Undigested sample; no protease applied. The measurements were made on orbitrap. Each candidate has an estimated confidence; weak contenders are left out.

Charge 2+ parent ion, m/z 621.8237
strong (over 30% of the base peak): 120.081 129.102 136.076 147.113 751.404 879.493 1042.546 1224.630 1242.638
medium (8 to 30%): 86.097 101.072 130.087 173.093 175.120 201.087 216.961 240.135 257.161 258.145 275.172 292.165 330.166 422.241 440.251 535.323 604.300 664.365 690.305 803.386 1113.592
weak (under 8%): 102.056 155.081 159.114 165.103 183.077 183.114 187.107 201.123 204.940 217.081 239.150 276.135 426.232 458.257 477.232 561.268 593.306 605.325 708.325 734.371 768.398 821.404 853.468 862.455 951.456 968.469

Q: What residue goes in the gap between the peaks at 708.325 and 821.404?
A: The step is 113.079; leucine or isoleucine (L/I) has residue mass 113.084 and matches it.

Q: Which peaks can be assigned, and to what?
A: 147.113 y1 +K; 275.172 y2 +Q; 422.241 y3 +F; 535.323 y4 +L; 664.365 y5 +E; 751.404 y6 +S; 879.493 y7 +K; 440.251 y7^2; 1042.546 y8 +Y; 1113.592 y9 +A; 201.087 b2 +EA; 708.325 b6; 821.404 b7 +L; 968.469 b8 +F; 129.102 y1-H2O; 130.087 y1-NH3; 257.161 y2-H2O; 258.145 y2-NH3; 734.371 y6-NH3; 862.455 y7-NH3; 183.077 b2-H2O; 561.268 b5-H2O; 690.305 b6-H2O; 803.386 b7-H2O; 951.456 b8-NH3; 102.056 a1; 173.093 a2; 1242.638 precursor; 217.081 SE internal; 276.135 FQ internal; 292.165 YK internal; 330.166 SEL internal; 458.257 KSEL internal; 477.232 SELF internal; 86.097 imm. L/I; 101.072 imm. Q; 120.081 imm. F; 136.076 imm. Y

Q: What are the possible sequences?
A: EAYKSELFQK
Probability: 99%

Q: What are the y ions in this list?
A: y1, y2, y3, y4, y5, y6, y7, y8 and y9.

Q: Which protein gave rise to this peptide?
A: Serine-protein kinase ATM (ATM, Q13315), residues 739 to 748.